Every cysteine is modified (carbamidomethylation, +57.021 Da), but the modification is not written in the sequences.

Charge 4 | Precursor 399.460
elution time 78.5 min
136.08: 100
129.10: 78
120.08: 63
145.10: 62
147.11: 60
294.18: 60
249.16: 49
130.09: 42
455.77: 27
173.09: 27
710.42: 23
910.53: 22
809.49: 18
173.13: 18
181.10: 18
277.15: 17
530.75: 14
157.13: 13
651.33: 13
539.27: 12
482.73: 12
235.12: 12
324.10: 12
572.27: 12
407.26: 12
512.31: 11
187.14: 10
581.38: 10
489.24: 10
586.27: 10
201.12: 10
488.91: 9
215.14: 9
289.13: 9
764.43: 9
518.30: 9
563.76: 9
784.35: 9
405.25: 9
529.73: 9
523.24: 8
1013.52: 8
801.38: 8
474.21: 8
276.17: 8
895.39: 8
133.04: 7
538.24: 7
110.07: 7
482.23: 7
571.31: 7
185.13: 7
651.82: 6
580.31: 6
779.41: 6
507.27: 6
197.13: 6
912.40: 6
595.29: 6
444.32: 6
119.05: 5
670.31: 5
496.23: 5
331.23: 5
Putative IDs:
* IYCKPHFNQLFK (confidence 90%)
Mods: only the fixed ones; Molecular formula: C76H111N19O17S; Calculated monoisotopic mass: 1593.8126 Da; Explained intensity: 55%; Protein match: LIM domain and actin-binding protein 1 (LIMA1, Q9UHB6); Residues: 436-447; Residues the ladder does not order: I1-Y2, C3-N8
Ions assigned: 147.11 [y1] | 294.18 [y2] | 407.26 [y3] | 277.15 [b2] | 530.75 [b8^2] | 129.10 [y1-18] | 130.09 [y1-17] | 276.17 [y2-18] | 518.30 [y4-17] | 779.41 [y6-17] | 1013.52 [y8-17] | 571.31 [y9-17^2] | 586.27 [b9-17^2] | 249.16 [a2] | 235.12 [int PH] | 289.13 [int CK] | 324.10 [int YC] | 496.23 [int PHFN] | 523.24 [int CKPH] | 110.07 [Imm-H] | 120.08 [Imm-F] | 133.04 [Imm-C(cam)] | 136.08 [Imm-Y]

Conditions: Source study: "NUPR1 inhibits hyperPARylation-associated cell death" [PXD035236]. Sample organism: Homo sapiens. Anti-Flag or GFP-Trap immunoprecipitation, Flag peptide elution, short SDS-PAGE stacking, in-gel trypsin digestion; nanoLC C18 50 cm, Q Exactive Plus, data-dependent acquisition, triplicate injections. Sample details: strain: MiaPaCa-2; material: cell lysate immunoprecipitate; genotype: Flag-NUPR1 overexpression; treatment: glucose starvation; time: 24 h; extract: anti-Flag immunoprecipitation. Digestion was done with trypsin. The spectra come from Q Exactive Plus, and fragmentation was by HCD.